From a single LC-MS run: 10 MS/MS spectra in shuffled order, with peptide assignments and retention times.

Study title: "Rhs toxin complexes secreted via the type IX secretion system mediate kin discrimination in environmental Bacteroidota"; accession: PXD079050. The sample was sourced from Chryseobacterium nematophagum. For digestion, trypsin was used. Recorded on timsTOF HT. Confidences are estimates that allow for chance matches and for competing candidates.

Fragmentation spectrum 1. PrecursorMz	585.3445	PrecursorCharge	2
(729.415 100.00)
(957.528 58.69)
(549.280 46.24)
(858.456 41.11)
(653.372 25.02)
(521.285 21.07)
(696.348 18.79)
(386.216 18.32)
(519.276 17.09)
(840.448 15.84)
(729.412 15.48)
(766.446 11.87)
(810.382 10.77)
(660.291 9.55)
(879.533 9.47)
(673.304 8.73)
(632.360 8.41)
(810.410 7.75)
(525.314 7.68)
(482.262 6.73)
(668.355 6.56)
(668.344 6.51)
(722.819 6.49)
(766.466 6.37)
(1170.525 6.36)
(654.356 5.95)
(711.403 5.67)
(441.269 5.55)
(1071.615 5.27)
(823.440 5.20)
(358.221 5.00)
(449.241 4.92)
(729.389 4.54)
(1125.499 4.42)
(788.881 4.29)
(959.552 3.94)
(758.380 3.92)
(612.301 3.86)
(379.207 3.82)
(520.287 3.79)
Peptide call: VLVEPIAAETK (prob. 0.99)
Fragment ions: 519.276 = y5; 632.360 = y6; 729.415 = y7; 858.456 = y8; 957.528 = y9; 441.269 = b4; 711.403 = y7-18; 840.448 = y8-18; 482.262 = internal PIAAE
Retention time: 33.4 min

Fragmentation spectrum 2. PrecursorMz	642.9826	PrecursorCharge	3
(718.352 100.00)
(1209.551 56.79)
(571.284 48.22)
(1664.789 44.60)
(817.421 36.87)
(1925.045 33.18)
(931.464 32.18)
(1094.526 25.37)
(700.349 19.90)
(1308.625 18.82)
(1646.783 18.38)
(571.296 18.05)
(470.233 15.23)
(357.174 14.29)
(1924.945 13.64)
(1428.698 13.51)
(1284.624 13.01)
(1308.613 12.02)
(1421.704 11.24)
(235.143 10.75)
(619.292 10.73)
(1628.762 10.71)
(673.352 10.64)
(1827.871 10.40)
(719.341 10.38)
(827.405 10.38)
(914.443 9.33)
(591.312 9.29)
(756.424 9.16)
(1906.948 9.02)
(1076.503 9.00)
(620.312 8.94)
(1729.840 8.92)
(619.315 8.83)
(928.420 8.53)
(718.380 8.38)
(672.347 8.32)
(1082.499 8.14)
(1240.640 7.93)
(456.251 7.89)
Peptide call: YVENLVDYNVFTEGHK (prob. 0.99)
Fragment ions: 470.233 = y4; 571.284 = y5; 718.352 = y6; 817.421 = y7; 931.464 = y8; 1094.526 = y9; 1209.551 = y10; 1308.625 = y11; 1421.704 = y12; 1664.789 = y14; 619.315 = b5; 718.380 = b6; 914.443 = y8-17; 1646.783 = y14-18; 235.143 = a2; 591.312 = a5; 357.174 = internal ENL
Retention time: 43.8 min

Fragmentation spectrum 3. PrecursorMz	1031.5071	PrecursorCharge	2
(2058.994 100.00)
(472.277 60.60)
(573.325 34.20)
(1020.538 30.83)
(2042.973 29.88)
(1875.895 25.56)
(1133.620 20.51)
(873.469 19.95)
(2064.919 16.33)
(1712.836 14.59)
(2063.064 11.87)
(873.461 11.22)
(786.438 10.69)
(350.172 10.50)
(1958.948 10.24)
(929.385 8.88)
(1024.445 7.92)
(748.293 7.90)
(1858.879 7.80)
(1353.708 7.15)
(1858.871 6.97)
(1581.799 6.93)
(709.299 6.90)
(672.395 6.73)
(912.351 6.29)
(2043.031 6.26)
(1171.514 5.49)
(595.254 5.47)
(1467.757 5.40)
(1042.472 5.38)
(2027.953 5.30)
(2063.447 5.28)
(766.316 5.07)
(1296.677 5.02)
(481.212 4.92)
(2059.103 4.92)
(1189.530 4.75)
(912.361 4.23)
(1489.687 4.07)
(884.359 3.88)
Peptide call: SVYMNNGYLFSNVTPVEK (prob. 0.99)
Fragment ions: 472.277 = y4; 573.325 = y5; 672.395 = y6; 786.438 = y7; 873.469 = y8; 1020.538 = y9; 1133.620 = y10; 1296.677 = y11; 1353.708 = y12; 1467.757 = y13; 1581.799 = y14; 1712.836 = y15; 1875.895 = y16; 350.172 = b3; 481.212 = b4; 595.254 = b5; 709.299 = b6; 766.316 = b7; 929.385 = b8; 1042.472 = b9; 1189.530 = b10; 1489.687 = b13; 1858.871 = y16-17; 912.361 = b8-17; 1024.445 = b9-18; 1171.514 = b10-18
Retention time: 46.2 min

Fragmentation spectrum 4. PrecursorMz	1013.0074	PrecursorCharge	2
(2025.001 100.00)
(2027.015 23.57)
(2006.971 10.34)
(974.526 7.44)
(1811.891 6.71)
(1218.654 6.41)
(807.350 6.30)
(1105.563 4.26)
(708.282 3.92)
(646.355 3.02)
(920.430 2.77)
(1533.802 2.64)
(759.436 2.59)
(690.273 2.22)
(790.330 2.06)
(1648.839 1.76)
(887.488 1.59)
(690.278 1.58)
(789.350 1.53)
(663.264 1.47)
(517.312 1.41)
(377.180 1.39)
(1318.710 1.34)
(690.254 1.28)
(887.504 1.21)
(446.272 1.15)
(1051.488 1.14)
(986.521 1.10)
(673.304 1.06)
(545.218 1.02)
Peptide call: NVYDSEVLMSQLEANGKK (prob. 0.99)
Fragment ions: 446.272 = y4; 517.312 = y5; 646.355 = y6; 759.436 = y7; 887.488 = y8; 974.526 = y9; 1105.563 = y10; 1218.654 = y11; 1533.802 = y14; 1648.839 = y15; 1811.891 = y16; 377.180 = b3; 708.282 = b6; 807.350 = b7; 920.430 = b8; 1051.488 = b9; 690.273 = b6-18; 789.350 = b7-18; 790.330 = b7-17; 2025.001 = p
Retention time: 40.4 min

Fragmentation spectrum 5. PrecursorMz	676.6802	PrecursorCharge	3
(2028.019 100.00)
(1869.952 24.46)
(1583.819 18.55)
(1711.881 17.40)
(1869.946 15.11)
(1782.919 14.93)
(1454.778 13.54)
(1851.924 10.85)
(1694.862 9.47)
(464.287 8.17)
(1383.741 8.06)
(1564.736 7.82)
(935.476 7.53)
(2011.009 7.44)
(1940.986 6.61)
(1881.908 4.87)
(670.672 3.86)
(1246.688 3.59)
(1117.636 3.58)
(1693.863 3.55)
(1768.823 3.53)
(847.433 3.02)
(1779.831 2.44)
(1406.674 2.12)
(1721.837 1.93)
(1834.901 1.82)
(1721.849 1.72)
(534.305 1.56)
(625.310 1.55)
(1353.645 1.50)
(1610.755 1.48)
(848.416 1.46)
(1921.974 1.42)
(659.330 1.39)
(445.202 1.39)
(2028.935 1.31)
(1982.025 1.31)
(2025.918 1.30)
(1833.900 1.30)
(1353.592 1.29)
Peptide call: SASAQEAHEAIRPTDFGLK (prob. 0.99)
Fragment ions: 464.287 = y4; 1117.636 = y10; 1246.688 = y11; 1383.741 = y12; 1454.778 = y13; 1583.819 = y14; 1711.881 = y15; 1782.919 = y16; 1869.946 = y17; 935.476 = y17(2+); 1940.986 = y18; 445.202 = b5; 1564.736 = b15; 1768.823 = b17; 1881.908 = b18; 1693.863 = y15-18; 1694.862 = y15-17; 847.433 = y15-18(2+); 1851.924 = y17-18; 670.672 = p-18(3+); 2028.019 = p
Retention time: 31.1 min

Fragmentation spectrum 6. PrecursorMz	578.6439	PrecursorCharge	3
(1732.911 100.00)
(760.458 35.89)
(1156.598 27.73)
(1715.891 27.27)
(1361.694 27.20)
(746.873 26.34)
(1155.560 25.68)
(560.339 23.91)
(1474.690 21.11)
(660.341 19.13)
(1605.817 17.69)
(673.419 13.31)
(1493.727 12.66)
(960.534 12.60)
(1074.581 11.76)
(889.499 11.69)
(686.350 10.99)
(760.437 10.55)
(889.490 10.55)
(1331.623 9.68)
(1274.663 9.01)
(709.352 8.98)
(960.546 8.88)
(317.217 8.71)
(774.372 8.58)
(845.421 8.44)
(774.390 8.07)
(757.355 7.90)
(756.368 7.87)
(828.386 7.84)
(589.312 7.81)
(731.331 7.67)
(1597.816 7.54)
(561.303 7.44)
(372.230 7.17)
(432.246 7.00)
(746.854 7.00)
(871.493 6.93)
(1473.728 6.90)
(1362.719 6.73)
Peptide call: KIMSEANAESIKDLGK (prob. 0.99)
Fragment ions: 317.217 = y3; 432.246 = y4; 560.339 = y5; 673.419 = y6; 760.458 = y7; 889.499 = y8; 960.534 = y9; 1074.581 = y10; 1274.663 = y12; 1361.694 = y13; 746.873 = y14(2+); 1605.817 = y15; 589.312 = b5; 660.341 = b6; 774.390 = b7; 845.421 = b8; 709.352 = b13(2+); 871.493 = y8-18; 756.368 = b7-18; 757.355 = b7-17; 828.386 = b8-17
Retention time: 27.9 min

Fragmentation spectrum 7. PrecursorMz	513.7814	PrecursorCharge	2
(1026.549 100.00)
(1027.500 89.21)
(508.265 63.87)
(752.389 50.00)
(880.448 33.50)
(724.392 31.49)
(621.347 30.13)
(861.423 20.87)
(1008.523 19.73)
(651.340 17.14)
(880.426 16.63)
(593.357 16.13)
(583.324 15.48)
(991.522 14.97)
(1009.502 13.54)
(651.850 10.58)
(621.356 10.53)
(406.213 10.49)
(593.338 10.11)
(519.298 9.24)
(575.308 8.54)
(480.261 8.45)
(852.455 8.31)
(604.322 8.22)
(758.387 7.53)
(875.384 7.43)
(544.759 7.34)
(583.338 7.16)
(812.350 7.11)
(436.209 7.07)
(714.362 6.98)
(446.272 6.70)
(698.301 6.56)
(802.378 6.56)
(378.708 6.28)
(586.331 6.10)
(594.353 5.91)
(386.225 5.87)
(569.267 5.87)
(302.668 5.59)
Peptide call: DRVHLMQK (prob. 0.95)
Fragment ions: 406.213 = y3; 519.298 = y4; 508.265 = b4; 621.347 = b5; 752.389 = b6; 880.448 = b7; 604.322 = b5-17; 302.668 = b5-17(2+); 593.357 = a5; 724.392 = a6; 852.455 = a7; 1026.549 = p
Retention time: 18.5 min

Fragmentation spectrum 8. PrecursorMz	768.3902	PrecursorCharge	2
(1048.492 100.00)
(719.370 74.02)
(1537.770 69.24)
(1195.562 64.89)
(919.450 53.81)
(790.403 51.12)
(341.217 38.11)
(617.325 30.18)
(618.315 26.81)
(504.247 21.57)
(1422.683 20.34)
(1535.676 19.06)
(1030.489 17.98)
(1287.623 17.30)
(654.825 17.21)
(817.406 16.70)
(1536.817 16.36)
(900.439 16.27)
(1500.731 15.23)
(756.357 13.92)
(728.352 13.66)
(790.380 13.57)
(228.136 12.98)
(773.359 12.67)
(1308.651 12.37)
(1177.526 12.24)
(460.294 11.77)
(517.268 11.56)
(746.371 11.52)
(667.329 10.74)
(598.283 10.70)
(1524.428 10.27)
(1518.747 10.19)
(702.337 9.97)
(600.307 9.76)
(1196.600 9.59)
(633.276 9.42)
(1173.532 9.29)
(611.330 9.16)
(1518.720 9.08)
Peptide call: INIFEEATTNQQK (prob. 0.99)
Fragment ions: 517.268 = y4; 618.315 = y5; 719.370 = y6; 790.403 = y7; 919.450 = y8; 1048.492 = y9; 1195.562 = y10; 598.283 = y10(2+); 1308.651 = y11; 654.825 = y11(2+); 1422.683 = y12; 228.136 = b2; 341.217 = b3; 617.325 = b5; 746.371 = b6; 817.406 = b7; 702.337 = y6-17; 1030.489 = y9-18; 1177.526 = y10-18; 600.307 = b5-17; 728.352 = b6-18; 900.439 = b8-18; 504.247 = internal NIFE
Retention time: 37.9 min

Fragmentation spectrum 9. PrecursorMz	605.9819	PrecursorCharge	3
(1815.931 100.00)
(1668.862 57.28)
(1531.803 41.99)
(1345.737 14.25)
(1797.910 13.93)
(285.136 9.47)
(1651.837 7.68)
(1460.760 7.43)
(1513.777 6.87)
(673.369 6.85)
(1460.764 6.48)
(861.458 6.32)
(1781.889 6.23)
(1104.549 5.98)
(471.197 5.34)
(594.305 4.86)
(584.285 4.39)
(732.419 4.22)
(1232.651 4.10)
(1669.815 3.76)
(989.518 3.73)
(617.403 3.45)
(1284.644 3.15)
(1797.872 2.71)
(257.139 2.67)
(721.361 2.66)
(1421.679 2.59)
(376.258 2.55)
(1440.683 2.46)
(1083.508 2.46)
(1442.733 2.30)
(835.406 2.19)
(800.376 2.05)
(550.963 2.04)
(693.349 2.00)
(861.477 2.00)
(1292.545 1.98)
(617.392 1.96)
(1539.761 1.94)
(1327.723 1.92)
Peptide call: FHADIKDQEDQIKTK (prob. 0.99)
Fragment ions: 376.258 = y3; 617.403 = y5; 732.419 = y6; 861.458 = y7; 989.518 = y8; 1104.549 = y9; 1232.651 = y10; 1345.737 = y11; 673.369 = y11(2+); 1460.760 = y12; 1531.803 = y13; 1668.862 = y14; 285.136 = b2; 471.197 = b4; 584.285 = b5; 1440.683 = b12; 1669.815 = b14; 835.406 = b14(2+); 1327.723 = y11-18; 1442.733 = y12-18; 1513.777 = y13-18; 1651.837 = b14-18; 257.139 = a2; 1815.931 = p
Retention time: 23.1 min

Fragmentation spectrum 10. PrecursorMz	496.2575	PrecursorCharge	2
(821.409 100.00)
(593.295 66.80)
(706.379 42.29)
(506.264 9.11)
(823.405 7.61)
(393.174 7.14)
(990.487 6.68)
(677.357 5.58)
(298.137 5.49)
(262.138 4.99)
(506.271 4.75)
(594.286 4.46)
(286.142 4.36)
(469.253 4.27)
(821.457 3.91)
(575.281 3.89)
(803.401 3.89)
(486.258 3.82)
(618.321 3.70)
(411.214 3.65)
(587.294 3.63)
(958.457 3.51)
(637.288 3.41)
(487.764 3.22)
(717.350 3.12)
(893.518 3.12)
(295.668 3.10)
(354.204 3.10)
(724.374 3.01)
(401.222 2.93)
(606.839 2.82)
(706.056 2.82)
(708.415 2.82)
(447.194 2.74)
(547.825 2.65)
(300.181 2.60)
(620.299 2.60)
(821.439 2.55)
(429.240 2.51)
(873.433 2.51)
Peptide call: GLDISLMDK (prob. 0.99)
Fragment ions: 262.138 = y2; 393.174 = y3; 506.264 = y4; 593.295 = y5; 706.379 = y6; 821.409 = y7; 411.214 = y7(2+); 286.142 = b3; 486.258 = b5; 575.281 = y5-18; 803.401 = y7-18
Retention time: 40.8 min